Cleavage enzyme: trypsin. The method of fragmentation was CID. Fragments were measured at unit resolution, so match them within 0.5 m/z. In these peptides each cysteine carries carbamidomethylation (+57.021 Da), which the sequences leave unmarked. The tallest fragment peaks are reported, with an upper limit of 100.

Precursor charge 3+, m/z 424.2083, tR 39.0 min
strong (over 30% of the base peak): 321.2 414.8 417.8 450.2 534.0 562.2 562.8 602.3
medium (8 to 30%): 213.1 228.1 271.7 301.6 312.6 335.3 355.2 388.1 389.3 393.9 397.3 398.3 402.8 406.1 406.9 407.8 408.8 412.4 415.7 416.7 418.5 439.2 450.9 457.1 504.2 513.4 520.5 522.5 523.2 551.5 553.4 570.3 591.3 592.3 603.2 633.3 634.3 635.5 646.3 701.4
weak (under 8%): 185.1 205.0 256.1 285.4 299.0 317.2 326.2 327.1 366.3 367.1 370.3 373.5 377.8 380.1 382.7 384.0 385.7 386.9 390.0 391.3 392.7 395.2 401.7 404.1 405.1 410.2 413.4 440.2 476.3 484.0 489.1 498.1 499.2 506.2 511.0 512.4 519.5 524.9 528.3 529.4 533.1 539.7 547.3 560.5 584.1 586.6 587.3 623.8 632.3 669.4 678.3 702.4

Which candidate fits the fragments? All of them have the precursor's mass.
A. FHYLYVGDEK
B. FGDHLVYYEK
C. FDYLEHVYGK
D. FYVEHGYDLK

Answer: B
b and y ions that find a matching peak: 8 for A, 17 for B, 8 for C and 7 for D.

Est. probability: 0.99
Peak annotations: y3+ 439.2, y4+ 602.3, y5+ 701.4, y8++ 534.0, y9++ 562.2, b2+ 205.0, b4+ 457.1, b5+ 570.3, b6+ 669.4, b6++ 335.3, prec-H2O+++ 418.5, y3+ isotope 440.2, y4+ isotope 603.2, y5+ isotope 702.4